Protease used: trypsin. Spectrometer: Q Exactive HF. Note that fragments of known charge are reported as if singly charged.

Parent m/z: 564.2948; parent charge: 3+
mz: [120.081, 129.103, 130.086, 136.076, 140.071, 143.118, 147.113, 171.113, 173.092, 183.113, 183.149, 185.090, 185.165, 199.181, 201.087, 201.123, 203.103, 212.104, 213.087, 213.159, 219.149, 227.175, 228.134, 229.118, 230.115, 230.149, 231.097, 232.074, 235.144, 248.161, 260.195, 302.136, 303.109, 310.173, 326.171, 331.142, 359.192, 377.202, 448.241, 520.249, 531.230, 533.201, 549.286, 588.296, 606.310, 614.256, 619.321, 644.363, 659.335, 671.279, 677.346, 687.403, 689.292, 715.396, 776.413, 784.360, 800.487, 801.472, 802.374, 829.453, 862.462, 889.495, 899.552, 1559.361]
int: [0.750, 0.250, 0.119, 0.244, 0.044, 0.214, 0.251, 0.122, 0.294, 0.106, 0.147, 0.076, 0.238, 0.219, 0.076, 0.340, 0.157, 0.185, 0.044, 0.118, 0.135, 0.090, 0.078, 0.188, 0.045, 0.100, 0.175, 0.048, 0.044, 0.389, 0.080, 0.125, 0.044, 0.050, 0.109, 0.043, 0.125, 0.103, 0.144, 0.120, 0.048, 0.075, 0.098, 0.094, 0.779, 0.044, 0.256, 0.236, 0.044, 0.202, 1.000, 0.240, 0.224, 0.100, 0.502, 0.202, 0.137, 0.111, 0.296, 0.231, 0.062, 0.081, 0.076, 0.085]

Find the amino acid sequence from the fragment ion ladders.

The precursor m/z of 564.2948 at charge 3+ translates to a neutral mass of 1689.863 Da.

Beginning at water plus a proton (19.018), read the y ions from the C-terminus:
y1 147.113: +128.095 = K
y2 248.161: +101.048 = T
y3 377.202: +129.041 = E
y4 448.241: +71.039 = A
y5 549.286: +101.045 = T
y6 606.310: +57.024 = G
y7 677.346: +71.036 = A
y8 776.413: +99.067 = V
y9 889.495: +113.082 = L/I
MH+ minus the last y ion: 801.37 = an unresolved gap

b series (read from the N-terminus; start 1.007, a proton):
b2 231.097: +230.090 = possibly E + T, or M + V
b3 302.136: +71.039 = A
b5 533.201: +231.065 = possibly A + C(+57.02)
b? 689.292: +156.091 = possibly R, or G + V
b? 802.374: +113.082 = L/I

Together the steps give [gap 230.090]A[gap 231.065][gap 156.091]LLVAGTAETK, with each open stretch written as its mass. Leu and Ile weigh the same, so both are written L.

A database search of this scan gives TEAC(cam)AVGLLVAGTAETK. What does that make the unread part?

230.090: TE, 230.090 by calculation
231.065: C(cam)A, 231.068 by calculation
156.091: VG, 156.090 by calculation
Its calculated mass is 1689.861 Da, and the precursor gives 1689.863.

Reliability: confident
Peak labels: 147.11: y1, 248.16: y2, 377.20: y3, 448.24: y4, 549.29: y5, 606.31: y6, 677.35: y7, 776.41: y8, 889.50: y9, 231.10: b2, 302.14: b3, 533.20: b5, 689.29: b7, 802.37: b8, 129.10: y1-H2O, 130.09: y1-NH3, 230.15: y2-H2O, 359.19: y3-H2O, 588.30: y6-H2O, 659.34: y7-H2O, 213.09: b2-H2O, 614.26: b6-H2O, 671.28: b7-H2O, 784.36: b8-H2O, 203.10: a2, 143.12: AV-CO internal, 171.11: AV internal, 173.09: TA internal, 185.17: LV-CO internal, 199.18: LL-CO internal, 201.09: EA internal, 212.10: AGT-H2O internal, 213.16: LV internal, 227.18: LL internal, 228.13: AVG internal, 230.12: AGT internal, 232.07: AC(cam) internal, 303.11: AC(cam)A internal, 331.14: C(cam)AV internal